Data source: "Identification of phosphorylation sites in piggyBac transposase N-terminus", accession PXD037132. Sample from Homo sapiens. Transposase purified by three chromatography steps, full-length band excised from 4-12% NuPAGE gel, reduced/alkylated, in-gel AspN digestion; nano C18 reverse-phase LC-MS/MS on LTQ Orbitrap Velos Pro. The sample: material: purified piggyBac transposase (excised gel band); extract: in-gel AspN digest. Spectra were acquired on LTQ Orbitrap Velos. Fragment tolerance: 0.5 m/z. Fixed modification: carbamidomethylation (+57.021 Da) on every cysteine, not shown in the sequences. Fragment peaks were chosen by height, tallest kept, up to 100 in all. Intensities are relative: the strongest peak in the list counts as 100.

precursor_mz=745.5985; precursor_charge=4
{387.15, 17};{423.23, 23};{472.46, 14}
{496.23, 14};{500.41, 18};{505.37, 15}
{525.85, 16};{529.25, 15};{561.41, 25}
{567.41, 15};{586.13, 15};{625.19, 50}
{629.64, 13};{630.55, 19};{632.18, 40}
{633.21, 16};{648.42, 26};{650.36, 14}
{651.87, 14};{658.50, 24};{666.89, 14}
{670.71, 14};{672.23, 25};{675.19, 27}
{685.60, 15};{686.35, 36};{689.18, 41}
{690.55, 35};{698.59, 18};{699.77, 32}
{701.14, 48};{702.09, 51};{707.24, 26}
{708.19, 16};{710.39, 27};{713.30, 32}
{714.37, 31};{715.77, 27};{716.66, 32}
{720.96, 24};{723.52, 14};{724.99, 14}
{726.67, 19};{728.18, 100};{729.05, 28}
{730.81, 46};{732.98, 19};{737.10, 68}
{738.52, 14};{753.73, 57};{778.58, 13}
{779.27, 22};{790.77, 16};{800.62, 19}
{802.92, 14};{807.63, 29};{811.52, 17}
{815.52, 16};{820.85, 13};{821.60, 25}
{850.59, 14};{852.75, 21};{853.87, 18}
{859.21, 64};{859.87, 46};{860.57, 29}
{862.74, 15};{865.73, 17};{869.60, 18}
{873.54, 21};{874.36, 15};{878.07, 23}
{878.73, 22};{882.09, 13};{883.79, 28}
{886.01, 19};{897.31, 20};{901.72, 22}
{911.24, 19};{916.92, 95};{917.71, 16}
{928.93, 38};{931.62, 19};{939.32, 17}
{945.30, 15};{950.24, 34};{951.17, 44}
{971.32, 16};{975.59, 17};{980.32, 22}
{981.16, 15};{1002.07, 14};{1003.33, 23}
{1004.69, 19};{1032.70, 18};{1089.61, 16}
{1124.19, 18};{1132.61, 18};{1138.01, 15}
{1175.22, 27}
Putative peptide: DASINESTGKPQM[Oxidation]VM[Oxidation]YYNQTKGGVDTL (confident)
Formula: C125H199N33O47S2 | Precursor error: +0.4 ppm | Residues the ladder does not order: D1-I4, N5-K10, P11-V14, N18-T20, G22-T26
Peak identities:
b4	387.15
y6	561.41
y7	689.18
y13++	753.73
b15++	811.52
b26+++	950.24
b10	1003.33
y10	1032.70